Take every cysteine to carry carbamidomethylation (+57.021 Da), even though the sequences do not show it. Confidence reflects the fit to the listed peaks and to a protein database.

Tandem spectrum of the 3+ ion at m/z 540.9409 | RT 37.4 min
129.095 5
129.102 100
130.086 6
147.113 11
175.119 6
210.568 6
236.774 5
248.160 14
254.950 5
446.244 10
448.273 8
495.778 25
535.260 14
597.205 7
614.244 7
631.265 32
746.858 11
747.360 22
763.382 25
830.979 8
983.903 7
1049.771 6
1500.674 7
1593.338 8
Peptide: KSDQGDVKEADTVTK
Confidence in the match: very strong
Other candidates: none
Mods: none | Formula: C66H113N19O28 | Error: +0.4 ppm | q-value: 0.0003 | Source protein: Nucleolar protein 56 (TRIADDRAFT_28215, B3S2U4) | Protein positions: 490-504 | Measured neutral mass: 1619.801 Da | Residues whose order the peaks leave open: S2-D6, E9-D11, T12-V13
Explained peaks:
129.102,y1-18
631.265,b6
495.778,y9(2+)
763.382,y7
248.160,y2
535.260,parent-17(3+)
147.113,y1
746.858,y14(2+)
446.244,y8(2+)
448.273,y4
614.244,b6-17
130.086,y1-17

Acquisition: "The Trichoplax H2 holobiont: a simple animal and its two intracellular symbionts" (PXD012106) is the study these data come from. Species of origin: Trichoplax sp. H2. Proteins were proteolysed with trypsin. Acquisition details: instrument Q Exactive, fragmentation HCD.